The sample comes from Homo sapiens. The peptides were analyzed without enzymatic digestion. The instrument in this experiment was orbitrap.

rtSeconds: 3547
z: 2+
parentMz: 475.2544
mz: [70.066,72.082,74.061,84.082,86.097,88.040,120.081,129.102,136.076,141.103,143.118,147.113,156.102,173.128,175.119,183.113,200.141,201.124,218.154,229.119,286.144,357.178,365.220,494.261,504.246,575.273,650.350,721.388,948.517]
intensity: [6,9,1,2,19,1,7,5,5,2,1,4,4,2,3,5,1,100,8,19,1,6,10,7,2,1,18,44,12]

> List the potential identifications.
DIAGVEFAK 99%

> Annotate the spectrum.
201.124 = a2 | 721.388 = y7 | 229.119 = b2 | 86.097 = immonium L/I | 650.350 = y6 | 365.220 = y3 | 72.082 = immonium V | 494.261 = y4 | 120.081 = immonium F | 357.178 = b4 | 129.102 = y1-H2O | 147.113 = y1 | 84.082 = immonium K-NH3 | 200.141 = y2-H2O | 88.040 = a1

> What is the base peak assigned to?
The signal at m/z 201.124 corresponds to a2, namely the first 2 residues (DI), charge 1+, minus CO.

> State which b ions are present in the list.
b2 and b4.

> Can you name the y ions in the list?
y1, y3, y4, y6 and y7.

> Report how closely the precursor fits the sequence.
Calculation gives m/z 475.2531, hence an error of +2.7 ppm.